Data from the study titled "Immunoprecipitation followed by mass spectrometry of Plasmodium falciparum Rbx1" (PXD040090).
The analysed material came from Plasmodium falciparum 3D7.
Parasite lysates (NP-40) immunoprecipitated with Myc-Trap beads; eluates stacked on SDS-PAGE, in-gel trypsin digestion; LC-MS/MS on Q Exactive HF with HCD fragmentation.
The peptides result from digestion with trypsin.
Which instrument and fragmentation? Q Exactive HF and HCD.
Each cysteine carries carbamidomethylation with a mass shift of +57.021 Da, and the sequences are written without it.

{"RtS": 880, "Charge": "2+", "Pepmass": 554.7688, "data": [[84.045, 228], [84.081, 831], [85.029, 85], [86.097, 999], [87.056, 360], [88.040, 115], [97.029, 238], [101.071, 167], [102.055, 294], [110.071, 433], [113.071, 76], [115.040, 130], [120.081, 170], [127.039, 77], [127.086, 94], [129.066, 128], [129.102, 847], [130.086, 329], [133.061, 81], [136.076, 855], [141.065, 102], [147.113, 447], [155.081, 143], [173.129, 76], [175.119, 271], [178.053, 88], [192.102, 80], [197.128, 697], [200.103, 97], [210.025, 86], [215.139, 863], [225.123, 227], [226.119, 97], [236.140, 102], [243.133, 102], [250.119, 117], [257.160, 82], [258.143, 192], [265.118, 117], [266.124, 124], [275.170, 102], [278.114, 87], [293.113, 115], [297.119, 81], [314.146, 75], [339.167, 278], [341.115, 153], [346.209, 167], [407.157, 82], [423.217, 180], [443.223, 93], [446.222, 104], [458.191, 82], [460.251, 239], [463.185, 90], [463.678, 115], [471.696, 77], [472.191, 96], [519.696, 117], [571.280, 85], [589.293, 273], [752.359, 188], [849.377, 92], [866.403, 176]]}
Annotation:
ion	m/z
y1	147.11
y2	275.17
y3	346.21
y4	460.25
y5	589.29
y6	752.36
y7	866.40
b2	243.13
y1-18	129.10
y1-17	130.09
y2-18	257.16
y2-17	258.14
y4-17	443.22
y5-18	571.28
y7-17	849.38
b2-18	225.12
b3-18	339.17
a1	102.06
a2	215.14
int(AQ)	200.10
int(NY-28)	250.12
int(YE-28)	265.12
int(NY)	278.11
int(YE)	293.11
int(NAQ)	314.15
int(NYE)	407.16
immonium E-18	84.05
immonium K-17	84.08
immonium L/I	86.10
immonium N	87.06
immonium Q	101.07
immonium Y	136.08
Suggested sequence: ELNYENAQK (very high)
Modified residues: none; Formula: C47H73N13O18; Theoretical neutral mass: 1107.5197 Da; Error: +3.1 ppm; Intensity explained: 67%; Bond coverage: 7 of 8; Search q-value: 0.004; Species: Plasmodium falciparum; Order taken from the database: E1-L2